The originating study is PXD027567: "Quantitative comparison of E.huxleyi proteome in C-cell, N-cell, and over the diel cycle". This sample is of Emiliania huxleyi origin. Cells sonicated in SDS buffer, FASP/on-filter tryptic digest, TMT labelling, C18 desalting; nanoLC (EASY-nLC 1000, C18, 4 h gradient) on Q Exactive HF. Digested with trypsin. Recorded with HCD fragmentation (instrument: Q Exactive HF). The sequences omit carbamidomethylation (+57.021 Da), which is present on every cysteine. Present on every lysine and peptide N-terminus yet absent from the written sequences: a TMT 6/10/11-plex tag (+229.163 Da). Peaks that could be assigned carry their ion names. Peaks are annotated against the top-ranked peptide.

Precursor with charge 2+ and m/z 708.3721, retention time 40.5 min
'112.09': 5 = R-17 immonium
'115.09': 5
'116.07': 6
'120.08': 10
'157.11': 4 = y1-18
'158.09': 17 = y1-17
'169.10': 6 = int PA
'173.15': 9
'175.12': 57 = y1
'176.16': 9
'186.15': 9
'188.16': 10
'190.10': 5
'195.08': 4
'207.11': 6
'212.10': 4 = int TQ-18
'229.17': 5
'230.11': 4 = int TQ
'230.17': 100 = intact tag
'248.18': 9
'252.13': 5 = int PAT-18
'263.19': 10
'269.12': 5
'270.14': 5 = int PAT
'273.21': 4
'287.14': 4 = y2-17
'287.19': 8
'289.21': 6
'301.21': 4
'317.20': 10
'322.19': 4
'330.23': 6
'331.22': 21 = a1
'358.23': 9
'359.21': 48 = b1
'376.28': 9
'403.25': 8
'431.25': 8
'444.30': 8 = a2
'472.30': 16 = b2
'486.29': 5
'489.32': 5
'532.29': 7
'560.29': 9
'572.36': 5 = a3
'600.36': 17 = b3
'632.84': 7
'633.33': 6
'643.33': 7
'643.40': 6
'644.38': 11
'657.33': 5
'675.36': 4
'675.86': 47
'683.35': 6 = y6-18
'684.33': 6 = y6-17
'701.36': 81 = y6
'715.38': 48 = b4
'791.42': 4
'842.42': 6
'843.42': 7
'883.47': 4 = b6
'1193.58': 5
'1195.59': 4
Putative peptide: ELQDPATQER, 0.99
PTMs: only the fixed ones
Molecular formula: C56[13C]4H99N16[15N]O22
Error: +2.9 ppm
Intensity explained: 59%
Cleavages seen: 6 of 9
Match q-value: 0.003
From protein: STI1 domain-containing protein (EMIHUDRAFT_431908, R1DLW2)
Location: 121-130
Species: Emiliania huxleyi